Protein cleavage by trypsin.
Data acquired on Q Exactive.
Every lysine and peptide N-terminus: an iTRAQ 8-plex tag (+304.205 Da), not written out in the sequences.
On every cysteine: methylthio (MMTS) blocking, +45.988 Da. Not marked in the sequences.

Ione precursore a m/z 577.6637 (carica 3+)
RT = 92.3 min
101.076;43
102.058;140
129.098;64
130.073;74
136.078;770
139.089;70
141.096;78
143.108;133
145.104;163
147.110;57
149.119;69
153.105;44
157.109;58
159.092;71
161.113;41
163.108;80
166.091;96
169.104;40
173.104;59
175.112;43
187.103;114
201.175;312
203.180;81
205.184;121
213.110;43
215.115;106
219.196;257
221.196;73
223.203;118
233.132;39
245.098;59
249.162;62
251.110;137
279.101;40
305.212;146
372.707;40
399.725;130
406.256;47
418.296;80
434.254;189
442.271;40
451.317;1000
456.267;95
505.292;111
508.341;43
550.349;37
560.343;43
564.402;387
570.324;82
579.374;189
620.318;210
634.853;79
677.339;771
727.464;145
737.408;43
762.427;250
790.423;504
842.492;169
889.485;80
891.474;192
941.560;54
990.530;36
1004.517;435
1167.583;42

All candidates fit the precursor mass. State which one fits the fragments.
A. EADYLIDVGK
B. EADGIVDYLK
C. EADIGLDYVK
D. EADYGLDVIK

B - EADGIVDYLK. Count of matched b and y ions: 5 for A, 13 for B, 6 for C and 6 for D.

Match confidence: 0.99
Annotated peaks:
451.317	y1
564.402	y2
727.464	y3
842.492	y4
941.560	y5
434.254	b1
505.292	b2
620.318	b3
677.339	b4
790.423	b5
889.485	b6
1004.517	b7
1167.583	b8
406.256	a1
762.427	a5
305.212	intact tag